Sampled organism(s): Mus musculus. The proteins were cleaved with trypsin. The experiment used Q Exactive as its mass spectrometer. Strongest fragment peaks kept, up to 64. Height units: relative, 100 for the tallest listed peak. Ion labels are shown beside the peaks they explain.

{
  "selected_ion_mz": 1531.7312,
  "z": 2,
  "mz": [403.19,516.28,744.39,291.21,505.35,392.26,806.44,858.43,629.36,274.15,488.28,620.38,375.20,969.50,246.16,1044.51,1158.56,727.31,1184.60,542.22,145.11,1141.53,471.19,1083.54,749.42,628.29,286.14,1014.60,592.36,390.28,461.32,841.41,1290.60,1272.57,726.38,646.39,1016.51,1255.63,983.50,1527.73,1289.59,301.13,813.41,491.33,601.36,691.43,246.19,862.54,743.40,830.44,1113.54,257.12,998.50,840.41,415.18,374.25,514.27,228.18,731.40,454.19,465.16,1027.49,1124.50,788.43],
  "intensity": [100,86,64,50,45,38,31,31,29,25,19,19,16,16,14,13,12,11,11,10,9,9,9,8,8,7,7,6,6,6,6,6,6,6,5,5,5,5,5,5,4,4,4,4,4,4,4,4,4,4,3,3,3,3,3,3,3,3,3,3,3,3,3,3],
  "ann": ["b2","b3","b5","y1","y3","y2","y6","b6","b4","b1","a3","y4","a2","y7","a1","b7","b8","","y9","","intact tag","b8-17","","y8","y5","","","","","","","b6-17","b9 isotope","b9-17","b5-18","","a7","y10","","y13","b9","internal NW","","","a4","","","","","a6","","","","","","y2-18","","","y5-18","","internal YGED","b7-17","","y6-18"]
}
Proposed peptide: (+144.10)-EEILDNWNMFVGSQATNYGEDLTK(+144.10) 99%
Modifications: an iTRAQ 4-plex tag on the N-terminus and an iTRAQ 4-plex tag on K24 | Molecular formula: C129[13C]6H204N32[15N]2O45S | Calculated monoisotopic mass: 3061.4583 Da | Mass error: -3.4 ppm | Explained intensity: 85% | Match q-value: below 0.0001 | Organism: Mus musculus | Residues the ladder does not order: F10-V11, G12-Q14